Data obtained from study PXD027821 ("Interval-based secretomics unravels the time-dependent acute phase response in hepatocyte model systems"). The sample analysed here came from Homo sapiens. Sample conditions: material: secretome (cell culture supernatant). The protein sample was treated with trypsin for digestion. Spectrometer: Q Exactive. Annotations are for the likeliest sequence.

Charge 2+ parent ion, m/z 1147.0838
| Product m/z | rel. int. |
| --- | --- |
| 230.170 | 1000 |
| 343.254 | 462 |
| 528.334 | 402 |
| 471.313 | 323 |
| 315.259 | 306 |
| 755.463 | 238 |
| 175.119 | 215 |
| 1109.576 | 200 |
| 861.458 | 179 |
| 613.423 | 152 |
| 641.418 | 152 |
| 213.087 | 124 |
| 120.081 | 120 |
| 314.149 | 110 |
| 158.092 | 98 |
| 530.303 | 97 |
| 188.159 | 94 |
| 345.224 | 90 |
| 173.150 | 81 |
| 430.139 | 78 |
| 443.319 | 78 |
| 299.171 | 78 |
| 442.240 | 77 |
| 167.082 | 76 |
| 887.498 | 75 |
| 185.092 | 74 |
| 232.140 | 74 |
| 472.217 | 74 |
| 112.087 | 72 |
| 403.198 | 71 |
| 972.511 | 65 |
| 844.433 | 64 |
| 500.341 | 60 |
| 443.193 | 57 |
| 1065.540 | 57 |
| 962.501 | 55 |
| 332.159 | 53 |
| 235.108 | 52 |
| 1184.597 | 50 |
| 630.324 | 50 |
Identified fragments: [(175.119, "y1"), (232.140, "y2"), (345.224, "y3"), (530.303, "y5"), (861.458, "y8"), (962.501, "y9"), (1109.576, "y10"), (343.254, "b1"), (471.313, "b2"), (528.334, "b3"), (641.418, "b4"), (755.463, "b5"), (972.511, "b7"), (1184.597, "b9"), (158.092, "y1-NH3"), (442.240, "y4-NH3"), (844.433, "y8-NH3"), (315.259, "a1"), (443.319, "a2"), (500.341, "a3"), (613.423, "a4"), (167.082, "PS-H2O internal"), (185.092, "PS internal"), (213.087, "PD internal"), (235.108, "SF internal"), (299.171, "QGI internal"), (314.149, "PSF-H2O internal"), (332.159, "PSF internal"), (403.198, "PSFA internal"), (430.139, "C(cam)GPD internal"), (630.324, "PSFANL internal"), (112.087, "Imm-R-NH3"), (120.081, "Imm-F"), (230.170, "tag ion")]
Sequence: (tmt)-LQGINC(cam)GPDFTPSFANLGR, probability 99%
Monoisotopic mass: 2292.1524 Da
Error: +0.3 ppm
Explained intensity: 92%
Precursor neutral mass: 2292.153 Da